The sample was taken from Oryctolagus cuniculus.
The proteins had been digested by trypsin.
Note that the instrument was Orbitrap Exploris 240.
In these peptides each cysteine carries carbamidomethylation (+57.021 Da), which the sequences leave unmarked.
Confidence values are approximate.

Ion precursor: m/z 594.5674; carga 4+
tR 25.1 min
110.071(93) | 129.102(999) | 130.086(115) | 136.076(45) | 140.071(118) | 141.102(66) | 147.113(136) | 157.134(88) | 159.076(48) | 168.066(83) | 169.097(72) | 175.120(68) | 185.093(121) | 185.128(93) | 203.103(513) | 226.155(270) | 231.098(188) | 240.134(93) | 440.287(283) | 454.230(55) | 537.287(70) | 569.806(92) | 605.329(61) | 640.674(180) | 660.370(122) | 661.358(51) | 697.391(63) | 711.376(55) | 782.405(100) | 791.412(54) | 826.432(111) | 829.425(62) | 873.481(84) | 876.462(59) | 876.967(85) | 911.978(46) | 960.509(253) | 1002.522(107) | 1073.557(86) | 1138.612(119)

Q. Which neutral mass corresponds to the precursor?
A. 2374.240 Da, i.e. (m/z − 1.00728) × 4.

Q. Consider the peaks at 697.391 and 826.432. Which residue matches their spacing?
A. The spacing of 129.041 matches glutamate (E), whose residue mass is 129.043.

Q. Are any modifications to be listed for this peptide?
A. No, none to report.

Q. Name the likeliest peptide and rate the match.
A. TEPKPAAVDKEAPSKEEQPPVK 99%

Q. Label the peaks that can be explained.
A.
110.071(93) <n/a> | 129.102(999) <y(1)-H2O> | 130.086(115) <y(1)-NH3> | 136.076(45) <n/a> | 140.071(118) <n/a> | 141.102(66) <PA-CO internal> | 147.113(136) <y(1)> | 157.134(88) <n/a> | 159.076(48) <n/a> | 168.066(83) <n/a> | 169.097(72) <PA internal> | 175.120(68) <n/a> | 185.093(121) <PS internal> | 185.128(93) <n/a> | 203.103(513) <a(2)> | 226.155(270) <PK internal> | 231.098(188) <b(2)> | 240.134(93) <PAA internal> | 440.287(283) <y(4)> | 454.230(55) <PAAVD internal> | 537.287(70) <n/a> | 569.806(92) <y(10) 2+> | 605.329(61) <y(11) 2+> | 640.674(180) <y(18) 3+> | 660.370(122) <n/a> | 661.358(51) <n/a> | 697.391(63) <y(6)> | 711.376(55) <n/a> | 782.405(100) <y(14)-H2O 2+> | 791.412(54) <y(14) 2+> | 826.432(111) <y(7)> | 829.425(62) <n/a> | 873.481(84) <n/a> | 876.462(59) <y(16) 2+> | 876.967(85) <y(16) 2+ M+1> | 911.978(46) <y(17) 2+> | 960.509(253) <y(18) 2+> | 1002.522(107) <n/a> | 1073.557(86) <n/a> | 1138.612(119) <y(10)>
Probable co-eluting peptide: IAENVEEVKR (2+), giving 175.120 is y(1), 185.128 is b(2), 660.370 is y(5), 873.481 is y(7), 1002.522 is y(8), 1073.557 is y(9)